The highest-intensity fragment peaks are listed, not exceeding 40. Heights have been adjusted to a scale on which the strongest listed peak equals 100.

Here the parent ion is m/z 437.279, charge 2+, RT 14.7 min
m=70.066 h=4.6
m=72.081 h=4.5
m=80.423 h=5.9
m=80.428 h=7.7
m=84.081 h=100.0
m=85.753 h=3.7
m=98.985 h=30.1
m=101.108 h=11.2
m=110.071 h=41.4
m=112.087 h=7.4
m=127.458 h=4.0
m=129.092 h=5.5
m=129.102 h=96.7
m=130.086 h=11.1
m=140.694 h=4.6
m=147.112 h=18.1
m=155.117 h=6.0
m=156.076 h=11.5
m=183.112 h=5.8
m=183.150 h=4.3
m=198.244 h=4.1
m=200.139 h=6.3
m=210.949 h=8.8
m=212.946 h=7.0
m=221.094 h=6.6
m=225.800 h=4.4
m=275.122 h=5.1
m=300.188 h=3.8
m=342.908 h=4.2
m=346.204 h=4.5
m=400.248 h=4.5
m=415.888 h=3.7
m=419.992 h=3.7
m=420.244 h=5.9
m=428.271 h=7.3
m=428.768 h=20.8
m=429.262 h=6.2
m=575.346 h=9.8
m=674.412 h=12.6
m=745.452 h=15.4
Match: KAVTKAQK (near certain)
Calculated monoisotopic mass: 872.5444 Da
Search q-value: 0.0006
Observed mass: 872.543 Da
Order not fixed by the main ion series: A6-Q7
Annotated peaks: 147.112: y1; 346.204: y3; 575.346: y5; 674.412: y6; 745.452: y7; 200.139: b2; 400.248: b4; 129.102: y1-H2O; 130.086: y1-NH3; 183.112: b2-NH3; 101.108: a1; 428.271: p-H2O(2+); 428.768: p-NH3(2+); 72.081: V immonium; 84.081: K-NH3 immonium

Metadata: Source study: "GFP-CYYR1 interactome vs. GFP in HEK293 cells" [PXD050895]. Sample species: Homo sapiens. Recorded for this sample: strain: HEK293; material: cell lysate; extract: GFP-Trap affinity pull-down. Cleavage enzyme: trypsin. Instrument: Q Exactive HF-X (fragmentation by HCD).